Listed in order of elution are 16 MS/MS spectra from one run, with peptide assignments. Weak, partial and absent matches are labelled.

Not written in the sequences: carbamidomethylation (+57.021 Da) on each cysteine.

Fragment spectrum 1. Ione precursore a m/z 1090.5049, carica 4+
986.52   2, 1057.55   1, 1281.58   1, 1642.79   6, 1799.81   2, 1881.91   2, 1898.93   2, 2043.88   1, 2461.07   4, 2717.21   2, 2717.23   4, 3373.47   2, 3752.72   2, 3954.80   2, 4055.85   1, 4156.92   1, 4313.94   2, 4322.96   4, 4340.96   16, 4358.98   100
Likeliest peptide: no peptide assigned
Measured neutral mass: 4357.990 Da

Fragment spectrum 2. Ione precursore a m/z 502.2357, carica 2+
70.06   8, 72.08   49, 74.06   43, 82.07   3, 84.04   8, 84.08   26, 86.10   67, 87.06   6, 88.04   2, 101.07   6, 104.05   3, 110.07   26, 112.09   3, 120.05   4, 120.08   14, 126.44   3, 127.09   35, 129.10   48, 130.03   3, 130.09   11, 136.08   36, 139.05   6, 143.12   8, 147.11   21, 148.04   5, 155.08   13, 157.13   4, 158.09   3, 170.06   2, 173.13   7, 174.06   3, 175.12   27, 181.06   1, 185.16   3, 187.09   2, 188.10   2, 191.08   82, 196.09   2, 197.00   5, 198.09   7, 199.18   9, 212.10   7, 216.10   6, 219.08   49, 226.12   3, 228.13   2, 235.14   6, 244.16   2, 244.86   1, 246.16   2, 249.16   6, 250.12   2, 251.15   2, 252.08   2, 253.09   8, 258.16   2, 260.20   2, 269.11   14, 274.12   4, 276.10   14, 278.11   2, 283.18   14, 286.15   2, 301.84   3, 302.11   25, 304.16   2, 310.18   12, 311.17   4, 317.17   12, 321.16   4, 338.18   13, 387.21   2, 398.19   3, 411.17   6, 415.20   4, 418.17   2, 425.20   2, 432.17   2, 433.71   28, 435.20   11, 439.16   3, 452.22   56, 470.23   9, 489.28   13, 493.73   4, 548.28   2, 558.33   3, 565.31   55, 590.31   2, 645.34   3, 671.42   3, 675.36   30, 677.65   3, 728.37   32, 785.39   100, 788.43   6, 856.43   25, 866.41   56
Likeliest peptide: unidentified
Measured neutral mass: 1002.457 Da

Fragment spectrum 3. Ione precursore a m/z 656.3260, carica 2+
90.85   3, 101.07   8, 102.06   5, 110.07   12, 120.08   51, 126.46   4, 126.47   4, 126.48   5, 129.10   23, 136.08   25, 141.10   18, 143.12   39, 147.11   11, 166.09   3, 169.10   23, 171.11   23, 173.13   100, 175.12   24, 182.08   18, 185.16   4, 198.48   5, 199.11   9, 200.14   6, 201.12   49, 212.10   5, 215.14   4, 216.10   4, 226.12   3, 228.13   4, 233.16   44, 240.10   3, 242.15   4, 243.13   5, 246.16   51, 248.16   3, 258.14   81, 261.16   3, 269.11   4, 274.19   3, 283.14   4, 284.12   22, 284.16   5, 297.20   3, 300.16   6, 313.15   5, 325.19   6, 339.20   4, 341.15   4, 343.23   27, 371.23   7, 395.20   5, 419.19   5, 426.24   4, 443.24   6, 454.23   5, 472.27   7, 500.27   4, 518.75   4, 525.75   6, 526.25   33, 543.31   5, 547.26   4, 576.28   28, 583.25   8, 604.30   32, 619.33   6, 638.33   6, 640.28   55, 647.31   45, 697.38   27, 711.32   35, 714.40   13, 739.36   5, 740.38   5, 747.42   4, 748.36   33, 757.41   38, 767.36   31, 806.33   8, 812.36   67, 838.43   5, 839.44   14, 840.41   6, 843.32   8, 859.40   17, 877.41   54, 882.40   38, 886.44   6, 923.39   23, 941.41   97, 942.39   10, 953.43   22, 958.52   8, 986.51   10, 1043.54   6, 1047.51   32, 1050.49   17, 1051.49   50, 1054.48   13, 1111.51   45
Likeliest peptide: no confident match
Measured neutral mass: 1310.637 Da

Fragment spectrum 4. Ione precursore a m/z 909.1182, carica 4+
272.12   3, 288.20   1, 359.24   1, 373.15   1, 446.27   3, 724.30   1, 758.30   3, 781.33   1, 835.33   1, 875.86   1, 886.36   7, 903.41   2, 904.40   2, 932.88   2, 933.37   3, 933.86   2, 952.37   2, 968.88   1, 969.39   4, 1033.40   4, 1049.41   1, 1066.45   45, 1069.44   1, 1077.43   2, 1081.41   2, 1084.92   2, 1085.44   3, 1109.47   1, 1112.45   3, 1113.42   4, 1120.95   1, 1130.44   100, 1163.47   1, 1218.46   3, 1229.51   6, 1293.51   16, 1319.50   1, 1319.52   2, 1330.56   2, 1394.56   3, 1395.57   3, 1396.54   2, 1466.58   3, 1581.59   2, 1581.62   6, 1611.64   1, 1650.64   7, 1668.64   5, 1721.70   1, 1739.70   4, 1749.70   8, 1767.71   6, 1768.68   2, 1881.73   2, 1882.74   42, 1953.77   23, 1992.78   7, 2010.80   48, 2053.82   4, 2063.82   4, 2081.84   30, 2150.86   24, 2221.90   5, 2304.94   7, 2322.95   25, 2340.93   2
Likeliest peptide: unassigned
Measured neutral mass: 3632.444 Da

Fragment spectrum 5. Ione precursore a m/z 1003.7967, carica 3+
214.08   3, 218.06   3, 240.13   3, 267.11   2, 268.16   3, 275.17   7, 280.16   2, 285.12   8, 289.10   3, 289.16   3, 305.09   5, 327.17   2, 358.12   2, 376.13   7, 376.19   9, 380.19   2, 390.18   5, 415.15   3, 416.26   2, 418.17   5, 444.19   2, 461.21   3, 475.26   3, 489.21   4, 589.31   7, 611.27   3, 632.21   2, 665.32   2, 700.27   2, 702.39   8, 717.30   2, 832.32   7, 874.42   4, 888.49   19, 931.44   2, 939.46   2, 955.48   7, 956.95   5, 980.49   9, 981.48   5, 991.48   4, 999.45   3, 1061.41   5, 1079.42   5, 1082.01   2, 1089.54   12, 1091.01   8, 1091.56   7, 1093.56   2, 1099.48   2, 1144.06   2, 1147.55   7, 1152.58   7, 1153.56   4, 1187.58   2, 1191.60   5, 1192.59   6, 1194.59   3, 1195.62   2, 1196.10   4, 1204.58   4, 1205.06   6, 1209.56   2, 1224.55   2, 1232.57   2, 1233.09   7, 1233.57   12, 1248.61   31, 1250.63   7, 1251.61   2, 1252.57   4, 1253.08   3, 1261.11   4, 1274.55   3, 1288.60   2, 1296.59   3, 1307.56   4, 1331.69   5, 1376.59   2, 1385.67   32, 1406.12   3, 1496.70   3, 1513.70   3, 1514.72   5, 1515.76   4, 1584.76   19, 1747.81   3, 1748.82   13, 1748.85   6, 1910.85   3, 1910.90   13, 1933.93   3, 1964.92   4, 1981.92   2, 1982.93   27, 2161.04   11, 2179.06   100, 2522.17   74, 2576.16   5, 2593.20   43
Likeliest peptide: no peptide assigned
Measured neutral mass: 3008.368 Da

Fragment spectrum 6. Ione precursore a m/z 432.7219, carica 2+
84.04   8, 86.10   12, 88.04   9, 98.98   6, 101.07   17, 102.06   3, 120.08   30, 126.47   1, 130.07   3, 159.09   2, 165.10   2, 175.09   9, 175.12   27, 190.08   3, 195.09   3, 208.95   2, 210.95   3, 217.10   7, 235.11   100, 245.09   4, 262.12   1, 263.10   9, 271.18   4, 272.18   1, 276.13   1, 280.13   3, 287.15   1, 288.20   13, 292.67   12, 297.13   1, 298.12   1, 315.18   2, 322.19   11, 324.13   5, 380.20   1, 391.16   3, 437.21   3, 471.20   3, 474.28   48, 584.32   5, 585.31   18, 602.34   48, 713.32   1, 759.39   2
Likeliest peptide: unidentified
Measured neutral mass: 863.429 Da

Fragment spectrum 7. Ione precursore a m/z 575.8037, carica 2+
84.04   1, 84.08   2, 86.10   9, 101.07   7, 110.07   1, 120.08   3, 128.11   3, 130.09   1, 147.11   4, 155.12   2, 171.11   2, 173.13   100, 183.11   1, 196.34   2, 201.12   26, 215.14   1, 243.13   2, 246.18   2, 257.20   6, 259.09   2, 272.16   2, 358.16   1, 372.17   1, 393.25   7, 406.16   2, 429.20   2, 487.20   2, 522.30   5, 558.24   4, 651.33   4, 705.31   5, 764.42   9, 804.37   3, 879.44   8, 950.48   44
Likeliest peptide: unknown
Measured neutral mass: 1149.593 Da

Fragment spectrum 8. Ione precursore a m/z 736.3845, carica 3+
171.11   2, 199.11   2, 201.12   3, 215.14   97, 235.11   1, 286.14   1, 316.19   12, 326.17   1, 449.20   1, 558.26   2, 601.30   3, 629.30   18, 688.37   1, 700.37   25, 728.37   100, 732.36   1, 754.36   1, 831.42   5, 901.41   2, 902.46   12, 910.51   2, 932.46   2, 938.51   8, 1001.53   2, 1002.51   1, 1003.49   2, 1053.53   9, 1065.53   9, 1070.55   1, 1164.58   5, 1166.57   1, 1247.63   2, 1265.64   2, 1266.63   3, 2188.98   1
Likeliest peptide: no confident match
Measured neutral mass: 2206.132 Da

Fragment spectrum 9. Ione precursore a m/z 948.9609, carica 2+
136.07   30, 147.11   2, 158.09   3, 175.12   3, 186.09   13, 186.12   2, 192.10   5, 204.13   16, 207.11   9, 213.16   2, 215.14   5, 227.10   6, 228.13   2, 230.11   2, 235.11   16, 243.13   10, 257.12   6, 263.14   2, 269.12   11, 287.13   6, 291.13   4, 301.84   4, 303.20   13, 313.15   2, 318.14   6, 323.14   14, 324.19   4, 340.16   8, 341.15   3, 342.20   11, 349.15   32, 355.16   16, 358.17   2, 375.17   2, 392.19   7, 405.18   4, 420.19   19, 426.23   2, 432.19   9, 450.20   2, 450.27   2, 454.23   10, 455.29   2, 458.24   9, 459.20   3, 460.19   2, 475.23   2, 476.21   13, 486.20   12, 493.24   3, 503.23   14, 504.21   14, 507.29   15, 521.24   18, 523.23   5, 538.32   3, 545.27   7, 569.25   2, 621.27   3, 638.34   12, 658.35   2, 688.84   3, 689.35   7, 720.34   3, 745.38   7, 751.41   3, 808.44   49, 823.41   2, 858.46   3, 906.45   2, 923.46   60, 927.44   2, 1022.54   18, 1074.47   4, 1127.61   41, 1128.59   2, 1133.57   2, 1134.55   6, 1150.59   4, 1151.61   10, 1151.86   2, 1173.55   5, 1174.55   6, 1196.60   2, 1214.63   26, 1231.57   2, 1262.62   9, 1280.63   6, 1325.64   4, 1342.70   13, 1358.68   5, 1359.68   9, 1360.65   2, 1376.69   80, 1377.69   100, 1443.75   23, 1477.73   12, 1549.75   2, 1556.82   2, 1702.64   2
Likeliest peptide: no peptide assigned
Measured neutral mass: 1895.907 Da

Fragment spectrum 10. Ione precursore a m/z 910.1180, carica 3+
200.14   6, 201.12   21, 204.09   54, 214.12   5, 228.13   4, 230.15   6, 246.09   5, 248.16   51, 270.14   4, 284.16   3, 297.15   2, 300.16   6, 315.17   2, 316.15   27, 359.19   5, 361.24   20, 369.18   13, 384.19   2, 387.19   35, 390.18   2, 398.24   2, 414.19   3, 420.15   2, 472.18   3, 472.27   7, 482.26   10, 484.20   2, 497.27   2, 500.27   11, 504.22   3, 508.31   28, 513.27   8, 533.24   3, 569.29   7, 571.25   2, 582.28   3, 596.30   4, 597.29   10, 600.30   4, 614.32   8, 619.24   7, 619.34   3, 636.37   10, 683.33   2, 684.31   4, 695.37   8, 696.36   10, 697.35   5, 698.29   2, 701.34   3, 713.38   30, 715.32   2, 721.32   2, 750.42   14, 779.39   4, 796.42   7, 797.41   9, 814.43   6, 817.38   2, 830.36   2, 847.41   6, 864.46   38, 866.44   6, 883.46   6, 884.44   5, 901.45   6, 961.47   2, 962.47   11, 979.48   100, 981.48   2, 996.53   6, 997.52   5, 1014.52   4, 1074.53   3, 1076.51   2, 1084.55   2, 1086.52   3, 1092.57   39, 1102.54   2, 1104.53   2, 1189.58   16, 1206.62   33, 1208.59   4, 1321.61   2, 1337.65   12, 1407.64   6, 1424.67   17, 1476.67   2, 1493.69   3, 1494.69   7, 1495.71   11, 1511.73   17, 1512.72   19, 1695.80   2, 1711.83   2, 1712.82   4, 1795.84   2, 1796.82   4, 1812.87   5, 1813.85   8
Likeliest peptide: unidentified
Measured neutral mass: 2727.332 Da

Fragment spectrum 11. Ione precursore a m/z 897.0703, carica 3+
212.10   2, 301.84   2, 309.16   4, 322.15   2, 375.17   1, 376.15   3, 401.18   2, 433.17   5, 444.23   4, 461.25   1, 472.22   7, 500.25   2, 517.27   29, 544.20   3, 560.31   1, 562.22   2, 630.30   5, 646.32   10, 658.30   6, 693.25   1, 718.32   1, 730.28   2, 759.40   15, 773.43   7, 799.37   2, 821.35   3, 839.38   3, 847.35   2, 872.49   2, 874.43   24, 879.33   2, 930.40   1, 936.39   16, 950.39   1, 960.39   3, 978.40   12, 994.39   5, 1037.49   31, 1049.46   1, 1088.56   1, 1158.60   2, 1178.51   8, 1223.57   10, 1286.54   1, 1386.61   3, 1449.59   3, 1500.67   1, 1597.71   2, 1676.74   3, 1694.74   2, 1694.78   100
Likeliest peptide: no confident match
Measured neutral mass: 2688.189 Da

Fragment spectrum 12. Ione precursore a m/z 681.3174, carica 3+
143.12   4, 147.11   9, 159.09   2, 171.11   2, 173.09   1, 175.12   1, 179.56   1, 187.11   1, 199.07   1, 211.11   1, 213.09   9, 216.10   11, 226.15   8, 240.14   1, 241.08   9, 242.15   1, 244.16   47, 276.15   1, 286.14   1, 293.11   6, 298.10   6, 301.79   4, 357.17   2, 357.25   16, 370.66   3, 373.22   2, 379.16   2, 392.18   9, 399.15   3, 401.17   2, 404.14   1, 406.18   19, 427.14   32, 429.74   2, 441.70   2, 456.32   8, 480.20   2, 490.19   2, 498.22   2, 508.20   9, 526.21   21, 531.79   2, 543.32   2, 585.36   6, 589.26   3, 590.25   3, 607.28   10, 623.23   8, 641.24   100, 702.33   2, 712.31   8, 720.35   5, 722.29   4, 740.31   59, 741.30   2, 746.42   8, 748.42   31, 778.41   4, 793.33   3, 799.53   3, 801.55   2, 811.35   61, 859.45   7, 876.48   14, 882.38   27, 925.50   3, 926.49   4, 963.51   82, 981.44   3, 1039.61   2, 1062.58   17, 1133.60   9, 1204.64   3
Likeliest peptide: not identified
Measured neutral mass: 2040.930 Da

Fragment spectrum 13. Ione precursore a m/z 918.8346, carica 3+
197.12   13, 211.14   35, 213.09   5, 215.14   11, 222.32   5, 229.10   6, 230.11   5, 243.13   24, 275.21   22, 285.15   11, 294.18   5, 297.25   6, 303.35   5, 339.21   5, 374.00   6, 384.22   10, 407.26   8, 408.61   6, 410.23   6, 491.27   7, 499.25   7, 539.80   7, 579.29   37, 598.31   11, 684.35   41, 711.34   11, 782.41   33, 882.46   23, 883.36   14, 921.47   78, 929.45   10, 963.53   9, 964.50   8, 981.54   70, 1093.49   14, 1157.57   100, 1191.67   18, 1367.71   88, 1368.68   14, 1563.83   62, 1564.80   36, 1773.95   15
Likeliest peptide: no peptide assigned
Measured neutral mass: 2753.482 Da

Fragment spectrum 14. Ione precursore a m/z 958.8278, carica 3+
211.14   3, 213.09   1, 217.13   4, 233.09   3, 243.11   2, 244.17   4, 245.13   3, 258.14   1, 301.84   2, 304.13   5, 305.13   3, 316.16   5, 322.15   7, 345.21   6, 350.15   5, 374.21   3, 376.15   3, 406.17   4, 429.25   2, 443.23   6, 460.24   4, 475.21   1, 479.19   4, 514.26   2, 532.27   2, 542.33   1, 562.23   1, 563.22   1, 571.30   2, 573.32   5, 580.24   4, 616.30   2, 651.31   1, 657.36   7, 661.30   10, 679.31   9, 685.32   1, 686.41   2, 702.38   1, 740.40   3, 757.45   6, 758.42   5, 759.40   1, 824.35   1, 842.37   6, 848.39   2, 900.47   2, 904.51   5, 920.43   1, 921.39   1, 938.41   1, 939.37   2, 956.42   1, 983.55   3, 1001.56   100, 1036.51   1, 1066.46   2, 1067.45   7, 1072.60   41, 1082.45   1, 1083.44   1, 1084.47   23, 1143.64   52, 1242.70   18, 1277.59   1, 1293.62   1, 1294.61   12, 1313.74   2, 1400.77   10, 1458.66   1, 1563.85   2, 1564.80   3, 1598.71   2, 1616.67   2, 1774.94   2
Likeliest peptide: none found
Measured neutral mass: 2873.462 Da

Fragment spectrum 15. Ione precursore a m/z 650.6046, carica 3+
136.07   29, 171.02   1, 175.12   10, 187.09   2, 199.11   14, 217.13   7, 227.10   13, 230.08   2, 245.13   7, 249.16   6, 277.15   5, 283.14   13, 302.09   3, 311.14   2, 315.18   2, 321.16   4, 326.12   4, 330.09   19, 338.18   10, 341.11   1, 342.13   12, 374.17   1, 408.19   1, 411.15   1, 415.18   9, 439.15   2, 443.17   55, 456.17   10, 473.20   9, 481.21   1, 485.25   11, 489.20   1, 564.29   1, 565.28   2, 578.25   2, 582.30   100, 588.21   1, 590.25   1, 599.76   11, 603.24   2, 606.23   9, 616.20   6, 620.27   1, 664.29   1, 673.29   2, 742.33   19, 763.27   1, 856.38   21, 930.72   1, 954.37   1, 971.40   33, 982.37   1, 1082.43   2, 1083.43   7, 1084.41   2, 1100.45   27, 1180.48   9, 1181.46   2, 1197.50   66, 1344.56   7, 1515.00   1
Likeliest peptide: not identified
Measured neutral mass: 1948.792 Da

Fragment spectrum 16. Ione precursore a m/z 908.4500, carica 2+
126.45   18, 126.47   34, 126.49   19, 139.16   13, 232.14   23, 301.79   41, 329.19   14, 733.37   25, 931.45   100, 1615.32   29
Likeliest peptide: no confident match
Measured neutral mass: 1814.885 Da

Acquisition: The sample derives from Sordaria macrospora. Sample conditions: strain: R19027 (wild type); genotype: wild type; genome: PRJNA391581; material: mycelium; time: 7 days; medium: BMM liquid medium; method: trypsin digestion, pH 8. The proteins had been digested by trypsin.